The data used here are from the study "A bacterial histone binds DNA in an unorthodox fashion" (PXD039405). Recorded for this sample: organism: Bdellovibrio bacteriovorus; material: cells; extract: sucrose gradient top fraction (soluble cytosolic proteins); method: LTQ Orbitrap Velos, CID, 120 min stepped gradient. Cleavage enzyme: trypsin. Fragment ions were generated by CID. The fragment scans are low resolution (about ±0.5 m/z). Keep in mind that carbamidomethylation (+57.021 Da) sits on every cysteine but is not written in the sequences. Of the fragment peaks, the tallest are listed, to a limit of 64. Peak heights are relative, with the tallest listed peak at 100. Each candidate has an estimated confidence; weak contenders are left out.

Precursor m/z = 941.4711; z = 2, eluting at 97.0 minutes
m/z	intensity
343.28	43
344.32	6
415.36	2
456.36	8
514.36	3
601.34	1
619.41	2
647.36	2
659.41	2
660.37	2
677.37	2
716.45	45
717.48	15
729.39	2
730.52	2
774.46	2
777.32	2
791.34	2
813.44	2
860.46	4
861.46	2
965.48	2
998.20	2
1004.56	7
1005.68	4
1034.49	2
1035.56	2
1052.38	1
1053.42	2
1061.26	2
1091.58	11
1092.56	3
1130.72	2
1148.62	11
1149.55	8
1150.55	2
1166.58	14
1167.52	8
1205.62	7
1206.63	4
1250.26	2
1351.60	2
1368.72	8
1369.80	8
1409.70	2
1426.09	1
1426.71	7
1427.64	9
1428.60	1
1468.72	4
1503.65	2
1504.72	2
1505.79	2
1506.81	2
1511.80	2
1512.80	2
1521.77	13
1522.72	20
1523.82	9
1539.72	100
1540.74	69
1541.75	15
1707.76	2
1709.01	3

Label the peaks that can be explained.
ion	m/z
y3	343.28
y4	456.36
y5	619.41
y6	716.45
y9	1004.56
y10	1091.58
y11	1205.62
y12	1368.72
b5	514.36
b6	677.37
b9	965.48
b11	1166.58
b13	1426.71
b14	1539.72
b16	1707.76
y5-H2O	601.34
y7-NH3	813.44
b6-H2O	659.41
b7-NH3	774.46
b8-H2O	860.46
b10-H2O	1034.49
b10-NH3	1035.56
b11-H2O	1148.62
b13-NH3	1409.70
b14-H2O	1521.77
b14-NH3	1522.72
a14	1511.80
y6 iso1	717.48
y9 iso1	1005.68
y10 iso1	1092.56
b11 iso1	1167.52
y11 iso1	1206.63
y12 iso1	1369.80
b14-NH3 iso1	1523.82
b14 iso1	1540.74

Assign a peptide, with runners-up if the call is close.
ATEIVYNSSSNPYIPAR
Confidence: almost certain, 99%